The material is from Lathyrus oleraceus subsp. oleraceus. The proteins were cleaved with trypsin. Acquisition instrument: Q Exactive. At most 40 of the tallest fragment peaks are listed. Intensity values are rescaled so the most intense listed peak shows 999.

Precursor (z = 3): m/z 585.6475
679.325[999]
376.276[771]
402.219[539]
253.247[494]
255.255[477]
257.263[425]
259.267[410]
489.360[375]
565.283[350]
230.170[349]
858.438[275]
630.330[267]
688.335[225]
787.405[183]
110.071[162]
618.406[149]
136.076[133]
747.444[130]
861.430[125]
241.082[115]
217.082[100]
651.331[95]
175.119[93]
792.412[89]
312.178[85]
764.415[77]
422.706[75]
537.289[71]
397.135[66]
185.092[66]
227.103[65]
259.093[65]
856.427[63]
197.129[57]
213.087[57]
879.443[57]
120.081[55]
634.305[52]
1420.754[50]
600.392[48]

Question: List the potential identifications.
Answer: {"(+229.16)-GDYNLSEEELK(+229.16)": "confident"}

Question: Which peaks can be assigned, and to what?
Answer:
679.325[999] b4
376.276[771] y1
402.219[539] b2
253.247[494] ?
255.255[477] ?
257.263[425] ?
259.267[410] ?
489.360[375] y2
565.283[350] b3
230.170[349] cleaved tag
858.438[275] ?
630.330[267] ?
688.335[225] ?
787.405[183] ?
110.071[162] ?
618.406[149] y3
136.076[133] immonium Y
747.444[130] y4
861.430[125] b6-H2O
241.082[115] EE-H2O internal
217.082[100] SE internal
651.331[95] a4
175.119[93] ?
792.412[89] b5
312.178[85] ?
764.415[77] a5
422.706[75] ?
537.289[71] a3
397.135[66] ?
185.092[66] ?
227.103[65] ?
259.093[65] EE internal
856.427[63] ?
197.129[57] ?
213.087[57] ?
879.443[57] b6
120.081[55] ?
634.305[52] ?
1420.754[50] ?
600.392[48] y3-H2O

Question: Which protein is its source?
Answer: Pathoproteinsis- protein 10 (KIW84_014349, A0A9D5BMI6, Pisum sativum), residues 124 to 134.